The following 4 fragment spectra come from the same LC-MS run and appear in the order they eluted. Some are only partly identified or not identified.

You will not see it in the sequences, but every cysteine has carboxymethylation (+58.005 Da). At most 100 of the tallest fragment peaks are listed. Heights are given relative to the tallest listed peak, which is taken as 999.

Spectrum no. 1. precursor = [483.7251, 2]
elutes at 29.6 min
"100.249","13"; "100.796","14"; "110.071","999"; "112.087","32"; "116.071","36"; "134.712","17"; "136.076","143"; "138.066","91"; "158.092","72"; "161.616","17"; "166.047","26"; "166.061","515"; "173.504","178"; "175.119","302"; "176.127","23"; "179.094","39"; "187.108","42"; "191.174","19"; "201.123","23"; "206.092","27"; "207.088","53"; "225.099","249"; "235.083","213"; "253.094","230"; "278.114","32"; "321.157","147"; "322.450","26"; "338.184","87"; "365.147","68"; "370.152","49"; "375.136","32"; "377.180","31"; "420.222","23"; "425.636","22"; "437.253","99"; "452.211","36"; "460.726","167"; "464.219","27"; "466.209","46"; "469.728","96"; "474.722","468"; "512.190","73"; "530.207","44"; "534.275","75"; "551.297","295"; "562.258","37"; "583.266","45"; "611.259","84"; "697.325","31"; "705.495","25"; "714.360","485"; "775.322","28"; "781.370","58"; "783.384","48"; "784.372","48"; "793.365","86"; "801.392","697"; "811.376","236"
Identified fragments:
  110.071 H immonium
  112.087 R-NH3 immonium
  136.076 Y immonium
  138.066 a1
  158.092 y1-NH3
  166.061 b1
  175.119 y1
  225.099 a2
  235.083 b2-H2O
  253.094 b2
  278.114 int. YN
  321.157 y2-NH3
  338.184 y2
  365.147 int. SYN
  420.222 y3-NH3
  437.253 y3
  464.219 int. SYNV
  474.722 p-H2O(2+)
  512.190 b4-H2O
  530.207 b4
  534.275 y4-NH3
  551.297 y4
  611.259 b5-H2O
  697.325 y5-NH3
  714.360 y5
  783.384 y6-H2O
  784.372 y6-NH3
  801.392 y6
Leading candidate: (fo)-HSYNVYR [fairly confident]
Calculated monoisotopic mass: 965.4355 Da

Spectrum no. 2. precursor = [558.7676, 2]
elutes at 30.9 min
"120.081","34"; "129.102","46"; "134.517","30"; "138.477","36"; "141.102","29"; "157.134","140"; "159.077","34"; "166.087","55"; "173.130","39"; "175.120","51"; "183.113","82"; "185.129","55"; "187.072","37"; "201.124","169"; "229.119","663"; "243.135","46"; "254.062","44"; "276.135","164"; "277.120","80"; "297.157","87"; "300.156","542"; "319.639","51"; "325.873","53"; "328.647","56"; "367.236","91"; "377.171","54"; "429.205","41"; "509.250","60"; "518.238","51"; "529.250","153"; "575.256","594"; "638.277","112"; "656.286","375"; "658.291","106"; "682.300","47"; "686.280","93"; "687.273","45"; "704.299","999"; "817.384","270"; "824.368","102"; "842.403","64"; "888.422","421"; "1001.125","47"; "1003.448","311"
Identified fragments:
  157.134 int. AL-CO
  159.077 int. DA-CO
  175.120 y1
  185.129 int. AL
  187.072 int. DA
  201.124 a2
  229.119 b2
  243.135 int. LE
  300.156 b3
  518.238 y4
  575.256 y5
  687.273 y6-NH3
  704.299 y6
  817.384 y7
  888.422 y8
  1003.448 y9
Leading candidate: IDALEGS(fo)NNR [fairly confident]
Calculated monoisotopic mass: 1115.5207 Da

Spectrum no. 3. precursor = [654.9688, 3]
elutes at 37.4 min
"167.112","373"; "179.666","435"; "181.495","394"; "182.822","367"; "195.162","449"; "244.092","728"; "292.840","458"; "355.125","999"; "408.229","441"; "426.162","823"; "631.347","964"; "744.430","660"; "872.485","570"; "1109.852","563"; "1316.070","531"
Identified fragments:
  244.092 int. QD
  355.125 b3-NH3
  426.162 b4-NH3
  631.347 y5
  744.430 y6
  872.485 y7
Leading candidate: QQDAANEM(ox)ADQIDQLQK with an M+1 precursor [tentative]

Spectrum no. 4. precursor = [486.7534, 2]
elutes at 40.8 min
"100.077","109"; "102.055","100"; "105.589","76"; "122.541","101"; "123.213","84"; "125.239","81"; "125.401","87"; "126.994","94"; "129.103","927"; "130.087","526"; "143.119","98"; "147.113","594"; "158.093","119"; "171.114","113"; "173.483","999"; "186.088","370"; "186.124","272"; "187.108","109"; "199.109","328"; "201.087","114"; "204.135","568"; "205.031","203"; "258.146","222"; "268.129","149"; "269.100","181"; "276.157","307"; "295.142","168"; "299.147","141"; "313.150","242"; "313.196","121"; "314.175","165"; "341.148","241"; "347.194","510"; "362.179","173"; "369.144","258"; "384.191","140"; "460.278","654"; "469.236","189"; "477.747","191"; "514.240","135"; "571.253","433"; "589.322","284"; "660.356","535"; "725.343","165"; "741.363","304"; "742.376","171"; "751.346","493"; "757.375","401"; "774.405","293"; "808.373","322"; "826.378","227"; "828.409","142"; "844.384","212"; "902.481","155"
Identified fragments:
  100.077 a1
  102.055 E immonium
  129.103 y1-H2O
  130.087 y1-NH3
  147.113 y1
  158.093 int. AN-CO
  171.114 a2
  186.088 int. AN
  199.109 b2
  201.087 int. AE
  258.146 y2-H2O
  276.157 y2
  295.142 b3-H2O
  313.150 b3
  314.175 int. AEL
  347.194 y3
  384.191 b4
  460.278 y4
  477.747 p-H2O(2+)
  589.322 y5
  660.356 y6
  757.375 y7-NH3
  774.405 y7
  808.373 b8-H2O
  828.409 y8-NH3
Leading candidate: (fo)-VANAELAEK [fairly confident]
Calculated monoisotopic mass: 971.4924 Da

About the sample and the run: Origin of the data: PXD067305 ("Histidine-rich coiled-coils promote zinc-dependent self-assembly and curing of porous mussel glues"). In terms of species, the sample is from Mytilus edulis. The study examines a histidine-rich mussel foot protein (mefp-12) and its role in zinc-dependent assembly and curing of mussel adhesive plaques. Gel bands of mussel glue proteins were analysed by proteomics to identify proteins. Protein digestion was performed with trypsin. The spectra were recorded on Orbitrap Fusion.